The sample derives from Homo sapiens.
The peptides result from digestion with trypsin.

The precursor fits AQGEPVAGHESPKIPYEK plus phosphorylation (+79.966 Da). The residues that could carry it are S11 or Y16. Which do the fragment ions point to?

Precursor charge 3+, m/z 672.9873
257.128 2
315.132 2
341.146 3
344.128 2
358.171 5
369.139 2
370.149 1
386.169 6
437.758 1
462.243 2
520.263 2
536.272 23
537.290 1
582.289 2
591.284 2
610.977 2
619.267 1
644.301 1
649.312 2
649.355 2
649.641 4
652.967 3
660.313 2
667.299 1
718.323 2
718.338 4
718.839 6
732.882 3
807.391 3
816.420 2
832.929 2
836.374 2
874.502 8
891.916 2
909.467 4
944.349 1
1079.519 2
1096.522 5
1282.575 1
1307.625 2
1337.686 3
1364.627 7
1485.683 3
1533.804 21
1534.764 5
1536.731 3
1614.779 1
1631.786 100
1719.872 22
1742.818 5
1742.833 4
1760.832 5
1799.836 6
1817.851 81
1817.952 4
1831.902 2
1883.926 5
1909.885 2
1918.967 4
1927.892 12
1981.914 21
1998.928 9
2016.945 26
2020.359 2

A fit to y4 at 536.272, y5 at 649.355 and y7 at 874.502 is obtained with S11 and not with Y16. Result: site S11, AQGEPVAGHES[+79.9663]PKIPYEK.

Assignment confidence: 99%
What each peak is: {"b3": 257.13, "internal-QGE": 315.13, "a4": 358.17, "b4-NH3": 369.14, "b4": 386.17, "y7²⁺": 437.76, "y4": 536.27, "b6": 582.29, "y17³⁺": 649.31, "y5": 649.36, "y12²⁺": 718.34, "y12²⁺ M+1": 718.84, "y14-H2O²⁺": 807.39, "y7": 874.50, "y12-H3PO4": 1337.69, "y11": 1364.63, "y14-H3PO4": 1533.80, "y14": 1631.79, "y16-H3PO4": 1719.87, "y15-H2O": 1742.82, "y15": 1760.83, "y16-H2O": 1799.84, "y16": 1817.85, "y17-H2O": 1927.89, "precursor": 2016.95}